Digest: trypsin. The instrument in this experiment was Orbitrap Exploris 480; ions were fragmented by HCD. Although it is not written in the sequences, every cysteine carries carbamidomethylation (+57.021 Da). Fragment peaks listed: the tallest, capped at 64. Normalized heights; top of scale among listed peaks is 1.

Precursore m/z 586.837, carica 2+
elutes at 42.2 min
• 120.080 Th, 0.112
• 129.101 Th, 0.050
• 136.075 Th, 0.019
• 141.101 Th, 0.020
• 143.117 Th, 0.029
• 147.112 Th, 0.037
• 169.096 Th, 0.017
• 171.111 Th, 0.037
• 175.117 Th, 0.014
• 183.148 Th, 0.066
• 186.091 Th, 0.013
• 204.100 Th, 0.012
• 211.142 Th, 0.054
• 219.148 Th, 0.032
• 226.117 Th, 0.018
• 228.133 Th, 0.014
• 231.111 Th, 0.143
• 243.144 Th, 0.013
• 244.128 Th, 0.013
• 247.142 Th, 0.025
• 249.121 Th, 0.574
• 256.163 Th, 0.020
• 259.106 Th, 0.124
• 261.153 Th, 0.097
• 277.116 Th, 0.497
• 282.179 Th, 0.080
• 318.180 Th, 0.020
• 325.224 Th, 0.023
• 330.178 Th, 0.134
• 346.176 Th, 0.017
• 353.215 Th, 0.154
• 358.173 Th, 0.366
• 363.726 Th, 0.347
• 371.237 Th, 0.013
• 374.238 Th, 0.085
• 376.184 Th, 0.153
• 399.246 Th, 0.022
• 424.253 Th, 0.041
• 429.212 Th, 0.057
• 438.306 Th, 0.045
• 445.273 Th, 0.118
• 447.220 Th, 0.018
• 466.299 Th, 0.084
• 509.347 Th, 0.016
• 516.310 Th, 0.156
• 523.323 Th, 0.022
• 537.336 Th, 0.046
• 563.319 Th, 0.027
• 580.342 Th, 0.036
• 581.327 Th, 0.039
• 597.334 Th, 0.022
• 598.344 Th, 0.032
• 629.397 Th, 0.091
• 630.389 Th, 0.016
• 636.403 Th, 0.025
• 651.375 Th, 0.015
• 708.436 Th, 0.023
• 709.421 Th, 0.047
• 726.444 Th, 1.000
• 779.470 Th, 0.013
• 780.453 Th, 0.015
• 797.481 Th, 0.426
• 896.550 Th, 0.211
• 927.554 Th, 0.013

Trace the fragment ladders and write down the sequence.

The 2+ precursor at m/z 586.837 corresponds to a neutral mass of 1171.659 Da.

y series, read from the C-terminus, starting from water plus a proton (19.018):
y1 147.112: +128.094 = K
y2 261.153: +114.041 = N
y3 374.238: +113.085 = L/I
y4 445.273: +71.035 = A
y5 516.310: +71.037 = A
y6 629.397: +113.087 = L/I
y7 726.444: +97.047 = P
y8 797.481: +71.037 = A
y9 896.550: +99.069 = V
From the end of the y ladder to the whole peptide (MH+): 276.12 = a gap that could be E + F

b series from the N-terminal end, starting value H+ (1.007):
b2 277.116: +276.109 = a gap that could be E + F
b3 376.184: +99.068 = V
b4 447.220: +71.036 = A

Sequence with mass gaps: [276.109]VAPLAALNK. Any L could be I.

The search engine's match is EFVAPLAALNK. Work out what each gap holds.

EF accounts for the 276.109 gap (calc. 276.111).
The whole peptide comes to 1171.660 Da, against 1171.659 measured.

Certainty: confident
What each peak is: {"120.080": "imm F", "129.101": "y1-H2O", "141.101": "internal AP-CO", "143.117": "internal VA-CO", "147.112": "y1", "169.096": "internal AP", "171.111": "internal VA", "183.148": "internal PL-CO", "211.142": "internal PL", "219.148": "internal FV-CO", "228.133": "internal LN", "243.144": "y2-H2O", "244.128": "y2-NH3", "247.142": "internal FV", "249.121": "a2", "256.163": "internal LAA", "259.106": "b2-H2O", "261.153": "y2", "277.116": "b2", "282.179": "internal APL", "318.180": "internal FVA", "353.215": "internal APLA", "358.173": "b3-H2O", "363.726": "y7^2+", "374.238": "y3", "376.184": "b3", "399.246": "y8^2+", "429.212": "b4-H2O", "445.273": "y4", "447.220": "b4", "466.299": "internal PLAAL", "516.310": "y5", "580.342": "internal PLAALN", "629.397": "y6", "709.421": "y7-NH3", "726.444": "y7", "780.453": "y8-NH3", "797.481": "y8", "896.550": "y9"}